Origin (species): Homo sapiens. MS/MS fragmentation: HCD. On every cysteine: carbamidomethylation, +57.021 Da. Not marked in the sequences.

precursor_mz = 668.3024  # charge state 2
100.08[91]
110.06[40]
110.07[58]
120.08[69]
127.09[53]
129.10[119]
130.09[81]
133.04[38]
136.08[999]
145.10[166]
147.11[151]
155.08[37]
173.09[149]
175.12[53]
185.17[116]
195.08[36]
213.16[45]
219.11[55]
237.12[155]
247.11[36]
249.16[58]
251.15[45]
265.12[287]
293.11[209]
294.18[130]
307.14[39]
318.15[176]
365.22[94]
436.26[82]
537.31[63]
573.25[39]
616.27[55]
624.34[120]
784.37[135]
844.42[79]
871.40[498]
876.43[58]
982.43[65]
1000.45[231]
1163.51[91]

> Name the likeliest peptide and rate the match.
ATYESCSTAAFK - 0.99

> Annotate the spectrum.
147.11 y1 +K, 294.18 y2 +F, 365.22 y3 +A, 436.26 y4 +A, 537.31 y5 +T, 624.34 y6 +S, 784.37 y7 +C, 871.40 y8 +S, 1000.45 y9 +E, 1163.51 y10 +Y, 173.09 b2 +AT, 129.10 y1-H2O, 130.09 y1-NH3, 982.43 y9-H2O, 573.25 y10-H2O^2, 155.08 b2-H2O, 318.15 b3-H2O, 145.10 a2, 219.11 int(AF), 237.12 int(TY-CO), 247.11 int(TY-H2O), 265.12 int(TY), 293.11 int(YE), 120.08 Imm-F, 133.04 Imm-C(cam), 136.08 Imm-Y

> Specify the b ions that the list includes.
b2.